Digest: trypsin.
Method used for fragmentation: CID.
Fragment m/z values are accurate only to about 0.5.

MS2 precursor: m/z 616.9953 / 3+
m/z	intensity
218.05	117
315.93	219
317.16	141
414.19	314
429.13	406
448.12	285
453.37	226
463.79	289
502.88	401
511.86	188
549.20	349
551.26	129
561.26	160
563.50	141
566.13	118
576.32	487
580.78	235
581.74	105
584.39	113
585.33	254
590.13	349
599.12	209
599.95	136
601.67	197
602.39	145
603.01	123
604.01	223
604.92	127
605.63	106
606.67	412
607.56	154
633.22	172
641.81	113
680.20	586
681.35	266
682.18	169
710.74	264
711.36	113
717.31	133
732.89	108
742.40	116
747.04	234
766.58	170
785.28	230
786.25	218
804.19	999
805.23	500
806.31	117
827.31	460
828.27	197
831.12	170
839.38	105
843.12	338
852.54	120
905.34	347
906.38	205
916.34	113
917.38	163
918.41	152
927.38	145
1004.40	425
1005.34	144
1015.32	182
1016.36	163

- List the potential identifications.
  ELNARPLEVFMCSVLK [confident]

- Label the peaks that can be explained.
  549.20: y_5
680.20: y_6 +M
827.31: y_7 +F
414.19: y_7++
463.79: y_8++ +V
633.22: y_11++ +PLE
711.36: y_12++ +R
747.04: y_13++ +A
804.19: y_14++ +N
511.86: b_9++
566.13: b_5-H2O
502.88: b_9-H2O++
828.27: y_7 13C

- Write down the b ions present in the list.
  b9.